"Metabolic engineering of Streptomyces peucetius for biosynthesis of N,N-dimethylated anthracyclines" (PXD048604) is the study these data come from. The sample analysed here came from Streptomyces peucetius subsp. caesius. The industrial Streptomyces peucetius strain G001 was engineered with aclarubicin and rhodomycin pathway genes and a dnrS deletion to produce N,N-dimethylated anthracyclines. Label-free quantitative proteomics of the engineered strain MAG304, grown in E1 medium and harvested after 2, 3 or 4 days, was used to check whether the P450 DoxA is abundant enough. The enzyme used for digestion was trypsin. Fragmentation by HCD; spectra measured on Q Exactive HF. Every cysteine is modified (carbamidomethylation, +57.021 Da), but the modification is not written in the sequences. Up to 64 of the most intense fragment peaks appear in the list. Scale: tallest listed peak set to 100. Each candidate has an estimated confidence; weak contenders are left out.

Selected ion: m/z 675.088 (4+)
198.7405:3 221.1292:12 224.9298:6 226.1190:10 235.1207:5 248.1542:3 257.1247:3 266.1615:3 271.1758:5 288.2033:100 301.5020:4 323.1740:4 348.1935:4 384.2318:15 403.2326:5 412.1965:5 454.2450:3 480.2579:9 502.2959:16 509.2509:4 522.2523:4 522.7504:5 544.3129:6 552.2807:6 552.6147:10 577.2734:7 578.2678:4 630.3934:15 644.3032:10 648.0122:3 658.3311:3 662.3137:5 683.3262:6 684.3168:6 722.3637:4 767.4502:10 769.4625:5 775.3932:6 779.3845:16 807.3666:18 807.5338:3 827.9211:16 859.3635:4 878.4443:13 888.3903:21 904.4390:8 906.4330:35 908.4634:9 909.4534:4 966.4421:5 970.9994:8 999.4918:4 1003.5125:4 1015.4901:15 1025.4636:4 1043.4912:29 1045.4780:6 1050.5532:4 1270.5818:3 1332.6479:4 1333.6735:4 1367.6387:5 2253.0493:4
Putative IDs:
1) DGRDTVYVHPPQWYTDHKVDLR | confident, 99%
Mods: none
Calculated mass: 2696.3095 Da
Matched intensity: 68%
Residues the ladder does not order: D1-V6, P11-Q12, W13-D16, L21-R22
Assigned peaks: {"288.20": "y2", "906.43": "b8", "1043.49": "b9", "807.37": "b7", "779.38": "y12 2+", "827.92": "y13 2+", "502.30": "y4", "384.23": "y6 2+", "630.39": "y5", "1015.49": "a9", "767.45": "y6", "226.12": "int PQ", "552.61": "y13 3+ 13C", "644.30": "b6", "480.26": "int DHKV", "552.28": "y13 3+", "683.33": "b12 2+", "271.18": "y2-NH3", "403.23": "y3", "235.12": "int HP", "412.20": "int PQW", "522.75": "b9 2+ 13C", "522.25": "b9 2+", "722.36": "y11-NH3 2+", "323.17": "int PPQ", "1025.46": "b9-H2O", "509.25": "int PPQW", "1332.65": "y10", "658.33": "y10-NH3 2+", "266.16": "int HK"}
Another precursor seems to contribute: LAYVEIGEATER, 2+, precursor 675.85. Ions: b3 348.19, y6 662.31, y7 775.39, y8 904.44, y9 1003.51